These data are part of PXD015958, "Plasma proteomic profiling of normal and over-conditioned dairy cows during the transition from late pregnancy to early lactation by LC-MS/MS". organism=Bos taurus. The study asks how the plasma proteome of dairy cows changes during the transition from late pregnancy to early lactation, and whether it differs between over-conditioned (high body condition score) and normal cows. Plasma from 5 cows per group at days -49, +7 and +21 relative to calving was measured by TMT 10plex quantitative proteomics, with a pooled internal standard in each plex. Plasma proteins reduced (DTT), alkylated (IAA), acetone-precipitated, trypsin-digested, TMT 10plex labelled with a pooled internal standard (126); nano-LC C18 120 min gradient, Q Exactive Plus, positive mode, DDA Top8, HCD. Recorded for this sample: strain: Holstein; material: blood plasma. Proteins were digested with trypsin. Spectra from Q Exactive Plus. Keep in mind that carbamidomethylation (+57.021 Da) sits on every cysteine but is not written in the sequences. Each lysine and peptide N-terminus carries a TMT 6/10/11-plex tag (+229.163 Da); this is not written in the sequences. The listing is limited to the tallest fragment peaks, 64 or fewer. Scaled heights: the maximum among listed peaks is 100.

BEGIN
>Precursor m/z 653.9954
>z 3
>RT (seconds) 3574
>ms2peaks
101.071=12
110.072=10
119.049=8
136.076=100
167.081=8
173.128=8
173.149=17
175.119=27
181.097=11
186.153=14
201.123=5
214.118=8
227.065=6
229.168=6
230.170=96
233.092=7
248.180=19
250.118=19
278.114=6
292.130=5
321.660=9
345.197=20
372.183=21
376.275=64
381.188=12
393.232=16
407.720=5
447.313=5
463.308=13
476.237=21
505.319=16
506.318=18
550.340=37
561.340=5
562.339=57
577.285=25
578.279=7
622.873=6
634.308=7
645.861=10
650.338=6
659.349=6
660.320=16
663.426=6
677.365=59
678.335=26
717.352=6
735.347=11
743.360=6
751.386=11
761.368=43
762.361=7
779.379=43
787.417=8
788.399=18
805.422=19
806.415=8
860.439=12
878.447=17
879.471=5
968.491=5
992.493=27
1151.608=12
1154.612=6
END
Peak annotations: 376.275 y1 +K; 505.319 y2 +E; 562.339 y3 +G; 677.365 y4 +D; 805.422 y5 +Q; 968.491 y6 +Y; 345.197 b1 +D; 476.237 b2 +M; 577.285 b3 +T; 678.335 b4 +T; 779.379 b5 +T; 878.447 b6 +V; 992.493 b7 +N; 659.349 y4-H2O; 787.417 y5-H2O; 788.399 y5-NH3; 660.320 b4-H2O; 761.368 b5-H2O; 860.439 b6-H2O; 650.338 a4; 751.386 a5; 173.128 int. TV-CO; 201.123 int. TV; 214.118 int. VN; 250.118 int. NY-CO; 278.114 int. NY; 292.130 int. YQ; 101.071 imm(Q); 136.076 imm(Y); 230.170 cleaved tag
Potential peptides:
  DMTTTVNYQDGEK (prob. 0.99)
PTMs: only the fixed ones; Calculated monoisotopic mass: 1958.9661 Da; Intensity explained: 68%; Backbone bonds with an ion: 12 of 12; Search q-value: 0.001; Precursor neutral mass: 1958.964 Da; Residues the ladder does not order: none